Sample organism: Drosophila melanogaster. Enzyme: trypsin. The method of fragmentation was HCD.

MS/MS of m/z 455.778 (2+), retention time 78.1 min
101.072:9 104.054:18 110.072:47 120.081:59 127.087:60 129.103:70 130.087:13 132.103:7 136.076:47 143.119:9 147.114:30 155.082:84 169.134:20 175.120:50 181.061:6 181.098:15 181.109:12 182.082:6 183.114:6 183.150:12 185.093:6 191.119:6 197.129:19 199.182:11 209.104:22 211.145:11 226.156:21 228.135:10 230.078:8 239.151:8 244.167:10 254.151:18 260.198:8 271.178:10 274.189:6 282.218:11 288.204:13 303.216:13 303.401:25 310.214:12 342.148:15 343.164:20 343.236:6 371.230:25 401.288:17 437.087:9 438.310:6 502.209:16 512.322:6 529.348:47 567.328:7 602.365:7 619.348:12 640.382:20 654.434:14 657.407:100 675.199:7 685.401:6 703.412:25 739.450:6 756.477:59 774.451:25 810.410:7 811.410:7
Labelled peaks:
- y(1) +R, 175.120
- y(2) +I, 288.204
- y(3) +L, 401.288
- y(4) +Q, 529.348
- y(5) +Q, 657.407
- y(6) +V, 756.477
- b(2) +GP, 155.082
- b(3) +V, 254.151
- y(2)-NH3, 271.178
- y(4)-NH3, 512.322
- y(5)-NH3, 640.382
- y(6)-NH3, 739.450
- a(2), 127.087
- a(3), 226.156
- Q immonium, 101.072
Peptide candidates:
1) GPVQQLIR - 0.99
PTMs: none | Calculated mass: 909.5396 Da | Backbone bonds with an ion: 6 of 7 | Order not fixed by the main ion series: G1-P2